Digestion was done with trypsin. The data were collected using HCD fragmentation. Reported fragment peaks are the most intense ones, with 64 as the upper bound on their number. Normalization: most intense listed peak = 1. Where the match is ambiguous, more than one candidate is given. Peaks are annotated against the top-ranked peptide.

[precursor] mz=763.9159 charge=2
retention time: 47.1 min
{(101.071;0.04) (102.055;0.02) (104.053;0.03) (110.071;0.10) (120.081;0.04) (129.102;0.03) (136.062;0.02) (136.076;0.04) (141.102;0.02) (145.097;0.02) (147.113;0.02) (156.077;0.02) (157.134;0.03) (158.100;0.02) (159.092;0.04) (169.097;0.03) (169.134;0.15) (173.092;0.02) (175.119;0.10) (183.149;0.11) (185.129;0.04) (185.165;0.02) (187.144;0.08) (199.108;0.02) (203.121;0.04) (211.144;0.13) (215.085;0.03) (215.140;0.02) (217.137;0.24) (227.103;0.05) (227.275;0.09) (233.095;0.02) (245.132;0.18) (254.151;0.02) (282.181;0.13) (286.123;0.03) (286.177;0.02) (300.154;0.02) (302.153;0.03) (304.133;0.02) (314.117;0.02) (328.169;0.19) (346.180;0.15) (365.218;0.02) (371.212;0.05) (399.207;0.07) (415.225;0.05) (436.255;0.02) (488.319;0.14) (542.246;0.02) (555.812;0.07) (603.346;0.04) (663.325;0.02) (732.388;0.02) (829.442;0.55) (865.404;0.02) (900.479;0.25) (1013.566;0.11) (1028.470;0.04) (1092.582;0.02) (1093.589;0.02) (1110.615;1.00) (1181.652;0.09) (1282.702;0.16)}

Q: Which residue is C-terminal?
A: That is arginine (R).

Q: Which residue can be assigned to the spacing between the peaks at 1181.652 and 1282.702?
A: Delta = 101.050; match: threonine (T) (residue mass 101.048).

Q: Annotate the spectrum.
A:
immonium E 102.06
immonium M 104.05
AP-CO internal 141.10
TA-CO internal 145.10
LA-CO internal 157.13
AP internal 169.10
TA internal 173.09
y1 175.12
PL-CO internal 183.15
LA internal 185.13
PE-CO internal 199.11
PL internal 211.14
MT-H2O internal 215.09
a2 217.14
PE internal 227.10
MT internal 233.10
b2 245.13
APL internal 282.18
MTA-H2O internal 286.12
MTA internal 304.13
b3-H2O 328.17
b3 346.18
b4-H2O 399.21
y7²⁺ 415.23
y4 488.32
PEDTV internal 542.25
y10²⁺ 555.81
y5 603.35
y6 732.39
y7 829.44
y8 900.48
y9 1013.57
y10-NH3 1093.59
y10 1110.62
y11 1181.65
y12 1282.70

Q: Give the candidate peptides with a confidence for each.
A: {"LMTAPLAPEDTVIR": "99%"}

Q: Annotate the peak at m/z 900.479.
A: The signal at m/z 900.479 corresponds to y8, namely the last 8 residues (APEDTVIR), charge 1+.

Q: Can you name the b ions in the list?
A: b2 and b3.

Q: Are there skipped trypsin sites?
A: Missed cleavages: none.

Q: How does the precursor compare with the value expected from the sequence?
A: The expected m/z is 763.9160, making the error -0.1 ppm.